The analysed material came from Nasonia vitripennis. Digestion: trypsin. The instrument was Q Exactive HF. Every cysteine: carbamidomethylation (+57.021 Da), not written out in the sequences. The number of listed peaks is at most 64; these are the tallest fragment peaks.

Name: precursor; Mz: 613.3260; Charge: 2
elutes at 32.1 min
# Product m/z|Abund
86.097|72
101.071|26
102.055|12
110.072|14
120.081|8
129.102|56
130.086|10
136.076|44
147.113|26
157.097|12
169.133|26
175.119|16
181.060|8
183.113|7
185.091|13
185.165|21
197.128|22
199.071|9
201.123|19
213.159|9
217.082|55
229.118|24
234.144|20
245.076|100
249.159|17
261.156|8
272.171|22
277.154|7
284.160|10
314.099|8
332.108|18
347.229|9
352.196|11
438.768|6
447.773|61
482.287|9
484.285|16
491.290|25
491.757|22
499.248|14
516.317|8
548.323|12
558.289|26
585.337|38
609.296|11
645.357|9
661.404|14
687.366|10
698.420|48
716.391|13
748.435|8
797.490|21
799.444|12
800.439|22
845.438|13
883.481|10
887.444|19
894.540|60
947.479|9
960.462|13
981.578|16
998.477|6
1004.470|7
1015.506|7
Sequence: DESPVITHISK - firm, 99%
Chemical formula: C53H88N14O19 | Theoretical neutral mass: 1224.6350 Da | Precursor error: +2.0 ppm | Bonds covered: 9 of 10 | Protein's organism: Nasonia vitripennis | Measured neutral mass: 1224.637 Da
Marked peaks: [(86.097, "Imm-L/I"), (102.055, "Imm-E"), (110.072, "Imm-H"), (129.102, "y1-18"), (130.086, "y1-17"), (147.113, "y1"), (157.097, "internal SP-28"), (169.133, "internal PV-28"), (183.113, "internal IS-18"), (185.091, "internal SP"), (185.165, "internal VI-28"), (197.128, "internal PV"), (201.123, "internal IS"), (213.159, "internal VI"), (217.082, "a2"), (234.144, "y2"), (245.076, "b2"), (284.160, "internal SPV"), (314.099, "b3-18"), (332.108, "b3"), (347.229, "y3"), (352.196, "internal ITH"), (438.768, "y8-18^2+"), (447.773, "y8^2+"), (482.287, "y9-18^2+"), (484.285, "y4"), (491.290, "y9^2+"), (585.337, "y5"), (661.404, "internal PVITHI"), (698.420, "y6"), (797.490, "y7"), (894.540, "y8"), (981.578, "y9")]